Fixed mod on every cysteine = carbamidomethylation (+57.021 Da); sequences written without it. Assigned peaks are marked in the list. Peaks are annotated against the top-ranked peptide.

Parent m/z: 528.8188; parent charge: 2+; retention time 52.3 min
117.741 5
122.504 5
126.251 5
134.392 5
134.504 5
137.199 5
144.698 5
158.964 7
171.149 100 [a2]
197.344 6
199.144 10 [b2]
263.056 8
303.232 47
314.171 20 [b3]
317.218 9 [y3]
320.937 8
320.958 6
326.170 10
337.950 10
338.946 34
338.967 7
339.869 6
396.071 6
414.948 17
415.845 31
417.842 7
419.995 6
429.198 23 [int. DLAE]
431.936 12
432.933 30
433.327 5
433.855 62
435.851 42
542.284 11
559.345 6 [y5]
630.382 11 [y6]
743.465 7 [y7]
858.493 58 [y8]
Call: VVDLAEIVAK (prob. 99%)
PTMs: none | Calculated mass: 1055.6227 Da | Precursor mass error: +0.4 ppm | Bond coverage: 5 of 9 | From protein: Glyceraldehyde-3-phosphate dehydrogenase 2 (gap2, P80505) | Taxon: Synechocystis sp. | Neutral mass: 1055.623 Da

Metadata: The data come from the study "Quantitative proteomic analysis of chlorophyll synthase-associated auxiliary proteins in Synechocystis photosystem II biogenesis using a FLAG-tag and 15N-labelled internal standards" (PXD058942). This sample is of Synechocystis sp. PCC 6803 origin. For digestion, trypsin was used. Data acquired on Q Exactive HF.